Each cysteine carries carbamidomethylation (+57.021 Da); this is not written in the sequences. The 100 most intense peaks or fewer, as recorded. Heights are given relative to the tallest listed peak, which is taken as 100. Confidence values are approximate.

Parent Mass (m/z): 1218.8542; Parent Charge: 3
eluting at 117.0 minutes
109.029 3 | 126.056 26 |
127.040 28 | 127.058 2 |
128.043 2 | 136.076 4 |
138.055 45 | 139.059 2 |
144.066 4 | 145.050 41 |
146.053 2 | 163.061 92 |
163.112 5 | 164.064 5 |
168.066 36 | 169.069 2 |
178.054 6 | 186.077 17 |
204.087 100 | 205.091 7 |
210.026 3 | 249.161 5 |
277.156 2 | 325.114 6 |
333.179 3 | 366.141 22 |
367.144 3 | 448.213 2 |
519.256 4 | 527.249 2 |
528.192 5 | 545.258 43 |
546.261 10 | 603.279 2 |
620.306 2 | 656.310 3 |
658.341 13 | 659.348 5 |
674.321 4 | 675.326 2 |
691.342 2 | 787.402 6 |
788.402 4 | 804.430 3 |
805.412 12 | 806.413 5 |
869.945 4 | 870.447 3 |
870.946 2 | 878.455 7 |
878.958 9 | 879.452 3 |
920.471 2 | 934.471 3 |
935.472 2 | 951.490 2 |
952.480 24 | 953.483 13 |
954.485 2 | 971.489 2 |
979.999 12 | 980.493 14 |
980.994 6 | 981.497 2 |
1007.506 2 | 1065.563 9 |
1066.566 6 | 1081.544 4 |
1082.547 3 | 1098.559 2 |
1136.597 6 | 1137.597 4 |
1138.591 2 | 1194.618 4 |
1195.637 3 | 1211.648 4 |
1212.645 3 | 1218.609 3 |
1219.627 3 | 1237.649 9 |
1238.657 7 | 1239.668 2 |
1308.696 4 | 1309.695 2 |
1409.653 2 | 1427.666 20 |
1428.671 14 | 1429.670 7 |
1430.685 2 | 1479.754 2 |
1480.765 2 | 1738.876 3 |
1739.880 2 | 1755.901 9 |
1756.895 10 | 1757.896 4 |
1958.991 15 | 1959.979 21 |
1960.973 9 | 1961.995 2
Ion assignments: 333.18 (y3); 545.26 (y5); 658.34 (y6); 805.41 (y7); 952.48 (y8); 1065.56 (y9); 1136.60 (y10); 1237.65 (y11); 1479.75 (y14); 277.16 (b2); 519.26 (b5); 620.31 (b6); 691.34 (b7); 804.43 (b8); 951.49 (b9); 1098.56 (b10); 1211.65 (b11); 1308.70 (b12); 527.25 (y5-H2O); 603.28 (b6-NH3); 674.32 (b7-NH3); 787.40 (b8-NH3); 934.47 (b9-NH3); 1081.54 (b10-NH3); 1194.62 (b11-NH3); 249.16 (a2); 138.06 (HexNAc fragment); 144.07 (HexNAc fragment); 168.07 (HexNAc-2H2O); 186.08 (HexNAc-H2O); 204.09 (HexNAc); 366.14 (HexHexNAc); 528.19 (Hex2HexNAc); 878.46 (Y0^2); 980.00 (Y1^2); 1755.90 (Y0); 1958.99 (Y1); 136.08 (imm. Y); 139.06 (HexNAc fragment 13C); 169.07 (HexNAc-2H2O 13C); 205.09 (HexNAc 13C); 367.14 (HexHexNAc 13C); 546.26 (y5 13C); 659.35 (y6 13C); 675.33 (b7-NH3 13C); 788.40 (b8-NH3 13C); 806.41 (y7 13C); 878.96 (Y0^2 13C); 879.45 (Y0^2 13C2); 935.47 (b9-NH3 13C); 953.48 (y8 13C); 954.49 (y8 13C2); 980.49 (Y1^2 13C); 980.99 (Y1^2 13C2); 981.50 (Y1^2 13C3); 1066.57 (y9 13C); 1082.55 (b10-NH3 13C); 1137.60 (y10 13C); 1138.59 (y10 13C2); 1212.65 (b11 13C); 1238.66 (y11 13C); 1239.67 (y11 13C2); 1309.70 (b12 13C); 1480.77 (y14 13C); 1756.90 (Y0 13C); 1757.90 (Y0 13C2); 1959.98 (Y1 13C); 1960.97 (Y1 13C2)
Top candidate: YLGNATAIFFLPDEGK plus an N-glycan near 1898 Da; its composition is open, taking the precursor as the M+1 isotope peak - 0.90
Precursor neutral mass: 3653.541 Da

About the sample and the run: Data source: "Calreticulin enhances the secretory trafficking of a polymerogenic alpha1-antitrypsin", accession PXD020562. Species sampled: Homo sapiens. The peptides come from proteins digested with trypsin. Fragmentation | HCD.